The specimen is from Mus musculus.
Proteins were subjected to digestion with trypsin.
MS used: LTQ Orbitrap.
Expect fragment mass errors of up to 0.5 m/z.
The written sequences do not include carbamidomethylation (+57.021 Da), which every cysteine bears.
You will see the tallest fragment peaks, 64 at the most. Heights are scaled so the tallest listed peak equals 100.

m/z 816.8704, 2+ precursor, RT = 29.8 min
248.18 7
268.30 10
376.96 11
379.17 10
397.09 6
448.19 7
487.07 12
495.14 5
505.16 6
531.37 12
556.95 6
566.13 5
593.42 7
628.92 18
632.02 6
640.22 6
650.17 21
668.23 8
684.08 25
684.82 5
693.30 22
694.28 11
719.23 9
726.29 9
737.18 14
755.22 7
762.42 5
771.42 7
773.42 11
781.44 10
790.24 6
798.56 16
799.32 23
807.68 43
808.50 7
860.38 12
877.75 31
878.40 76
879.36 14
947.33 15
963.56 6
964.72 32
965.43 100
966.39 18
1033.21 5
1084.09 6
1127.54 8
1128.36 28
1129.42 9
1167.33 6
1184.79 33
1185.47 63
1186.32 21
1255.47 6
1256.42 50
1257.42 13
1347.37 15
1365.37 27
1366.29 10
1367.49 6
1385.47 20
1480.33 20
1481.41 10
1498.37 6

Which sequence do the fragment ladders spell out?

The precursor's neutral mass is 1631.726 Da, given m/z 816.8704 and charge 2+.

Start at 19.018 (water plus a proton) and follow the y series from the C-terminus:
y(n) 397.09: +378.07 = residues left unassigned
y(n) 781.44: +384.35 = residues left unassigned
y(n) 878.40: +96.96 = P
y(n) 965.43: +87.03 = S
y(n) 1128.36: +162.93 = Y
y(n) 1185.47: +57.11 = G
y(n) 1256.42: +70.95 = A
y(n) 1385.47: +129.05 = E
Delta (MH+ - last y): 247.26 = a gap that fits C(+57.02) + S (order open)

b ladder from the N-terminus, baseline proton = 1.007:
b(n) 376.96: +375.95 = residues left unassigned
b(n) 505.16: +128.20 = a gap that fits K/Q, or A + G (order open)
b(n) 668.23: +163.07 = Y
b(n) 755.22: +86.99 = S
b(n) 1365.37: +610.15 = residues left unassigned
b(n) 1480.33: +114.96 = D
Step from the final b ion to the whole peptide (MH+ - H2O): 134.39 = residues left unassigned

Across the two ladders, b 1365.37 to the complement of y 397.09: 128.72 = E

Sequence with mass gaps: [247.26]EAGYSP[384.35]ED[134.39].

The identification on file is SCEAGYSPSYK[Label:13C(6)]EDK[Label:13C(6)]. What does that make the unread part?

- SC[Carbamidomethyl]: calculated 247.063, observed 247.26
- SYK[Label:13C(6)]: calculated 384.210, observed 384.35
- K[Label:13C(6)]: calculated 134.115, observed 134.39
The peptide's calculated mass is 1631.718 Da.

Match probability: 99%
Fragment matches: b3 at 376.96 | y3 at 397.09 | b5-H2O at 487.07 | b5 at 505.16 | y10++ at 593.42 | y11++ at 628.92 | b6-H2O at 650.17 | b6 at 668.23 | y12++ at 693.30 | b7-H2O at 737.18 | b7 at 755.22 | y13++ at 773.42 | y6 at 781.44 | precursor-H2O++ at 807.68 | y7-H2O at 860.38 | y7 at 878.40 | y7 iso1 at 879.36 | y8-H2O at 947.33 | y8 at 965.43 | y8 iso1 at 966.39 | b10-H2O at 1084.09 | y9 at 1128.36 | y9 iso1 at 1129.42 | y10-H2O at 1167.33 | y10 at 1185.47 | y10 iso1 at 1186.32 | y11 at 1256.42 | y11 iso1 at 1257.42 | b12-H2O at 1347.37 | b12 at 1365.37 | b12 iso1 at 1366.29 | y12 at 1385.47 | b13 at 1480.33 | b13 iso1 at 1481.41